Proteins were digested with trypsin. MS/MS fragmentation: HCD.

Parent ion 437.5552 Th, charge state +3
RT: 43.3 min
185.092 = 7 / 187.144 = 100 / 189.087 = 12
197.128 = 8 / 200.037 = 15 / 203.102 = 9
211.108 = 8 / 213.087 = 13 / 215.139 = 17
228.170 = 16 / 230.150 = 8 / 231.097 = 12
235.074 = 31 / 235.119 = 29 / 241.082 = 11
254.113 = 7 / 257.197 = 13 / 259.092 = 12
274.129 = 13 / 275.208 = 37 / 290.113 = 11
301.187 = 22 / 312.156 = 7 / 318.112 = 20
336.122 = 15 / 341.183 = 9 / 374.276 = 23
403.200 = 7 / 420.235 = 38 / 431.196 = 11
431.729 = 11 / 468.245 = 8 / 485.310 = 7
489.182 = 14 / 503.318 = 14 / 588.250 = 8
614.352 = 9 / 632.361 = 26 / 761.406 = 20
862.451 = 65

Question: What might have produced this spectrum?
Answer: SM(+15.99)TITEEEVKK, very high

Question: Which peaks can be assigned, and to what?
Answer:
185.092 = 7 ? / 187.144 = 100 ? / 189.087 = 12 ?
197.128 = 8 ? / 200.037 = 15 ? / 203.102 = 9 ?
211.108 = 8 ? / 213.087 = 13 ? / 215.139 = 17 ?
228.170 = 16 ? / 230.150 = 8 ? / 231.097 = 12 ?
235.074 = 31 b2+ / 235.119 = 29 ? / 241.082 = 11 ?
254.113 = 7 ? / 257.197 = 13 y2-H2O+ / 259.092 = 12 ?
274.129 = 13 ? / 275.208 = 37 y2+ / 290.113 = 11 ?
301.187 = 22 ? / 312.156 = 7 ? / 318.112 = 20 b3-H2O+
336.122 = 15 b3+ / 341.183 = 9 ? / 374.276 = 23 y3+
403.200 = 7 ? / 420.235 = 38 ? / 431.196 = 11 b4-H2O+
431.729 = 11 y7++ / 468.245 = 8 ? / 485.310 = 7 y4-H2O+
489.182 = 14 int. TEEE / 503.318 = 14 y4+ / 588.250 = 8 ?
614.352 = 9 y5-H2O+ / 632.361 = 26 y5+ / 761.406 = 20 y6+
862.451 = 65 y7+

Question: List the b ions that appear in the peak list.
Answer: b2 and b3.

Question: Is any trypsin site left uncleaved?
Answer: Cleavage was missed after K10, for a total of 1.

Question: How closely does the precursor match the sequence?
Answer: By calculation the m/z is 437.5551, which means an error of +0.2 ppm.